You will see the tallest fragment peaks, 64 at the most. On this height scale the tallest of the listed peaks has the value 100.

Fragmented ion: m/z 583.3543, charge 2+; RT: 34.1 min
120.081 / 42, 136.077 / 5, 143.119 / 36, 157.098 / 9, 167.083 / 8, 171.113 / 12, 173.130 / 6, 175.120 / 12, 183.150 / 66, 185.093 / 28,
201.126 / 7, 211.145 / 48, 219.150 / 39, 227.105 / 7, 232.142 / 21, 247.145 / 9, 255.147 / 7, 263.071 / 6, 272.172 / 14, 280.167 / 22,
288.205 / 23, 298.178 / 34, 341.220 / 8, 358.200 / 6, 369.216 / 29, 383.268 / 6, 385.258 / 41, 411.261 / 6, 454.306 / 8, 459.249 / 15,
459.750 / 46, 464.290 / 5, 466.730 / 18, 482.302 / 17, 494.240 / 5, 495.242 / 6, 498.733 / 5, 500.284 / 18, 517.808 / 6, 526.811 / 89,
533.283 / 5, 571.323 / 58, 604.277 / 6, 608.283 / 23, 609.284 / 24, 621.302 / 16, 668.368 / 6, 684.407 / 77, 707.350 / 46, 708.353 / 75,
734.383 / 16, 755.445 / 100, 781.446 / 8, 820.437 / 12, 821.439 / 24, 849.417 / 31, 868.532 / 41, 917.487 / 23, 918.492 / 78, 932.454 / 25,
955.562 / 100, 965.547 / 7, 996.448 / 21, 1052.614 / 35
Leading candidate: IPSLALADLPR
Chance of being right: 99%
PTMs: none
Chemical formula: C53H92N14O15
Precursor mass error: +6.3 ppm
Explained intensity: 55%
Bond coverage: 10 of 10
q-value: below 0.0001
Source protein: Peptidase M16 (C3Y92_01585, A0A4P6HFW0)
Position in protein: 512-522
Observed mass: 1164.694 Da
Annotated peaks: y1 = 175.120 | y2 = 272.172 | y3 = 385.258 | y4 = 500.284 | y5 = 571.323 | y6 = 684.407 | y7 = 755.445 | y8 = 868.532 | y9 = 955.562 | y10 = 1052.614 | y10^2 = 526.811 | b2 = 211.145 | b3 = 298.178 | b4 = 411.261 | b5 = 482.302 | b8 = 781.446 | y2-17 = 255.147 | y10-18^2 = 517.808 | b3-18 = 280.167 | b5-18 = 464.290 | a2 = 183.150 | a4 = 383.268 | a5 = 454.306 | int. PS-28 = 157.098 | int. PS-18 = 167.083 | int. SL-28 = 173.130 | int. PS = 185.093 | int. SL = 201.126 | int. PSLA = 369.216
Another precursor seems to contribute: VFPIVNFDGR (2+, m/z 582.32): y2 = 232.142 | b2 = 247.145 | y4 = 494.240 | y5 = 608.283 | y6 = 707.350 | y7 = 820.437 | y8 = 917.487

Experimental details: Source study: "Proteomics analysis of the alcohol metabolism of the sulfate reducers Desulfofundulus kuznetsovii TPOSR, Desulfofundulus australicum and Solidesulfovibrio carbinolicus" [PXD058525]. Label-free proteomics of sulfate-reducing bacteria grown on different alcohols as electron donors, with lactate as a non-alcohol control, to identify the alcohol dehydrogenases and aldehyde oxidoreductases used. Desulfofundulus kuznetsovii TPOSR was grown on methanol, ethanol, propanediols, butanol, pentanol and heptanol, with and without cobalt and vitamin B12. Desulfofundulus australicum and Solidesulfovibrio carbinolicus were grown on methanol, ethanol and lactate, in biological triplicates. The sample: material: cells; genotype: wild type; treatment: electron donor: methanol; dose: 20 mM; medium: sulfate basal medium with cobalt and vitamin B12; time: mid-exponential phase. The protease here was trypsin. Recorded with HCD fragmentation (instrument: Orbitrap Exploris 480).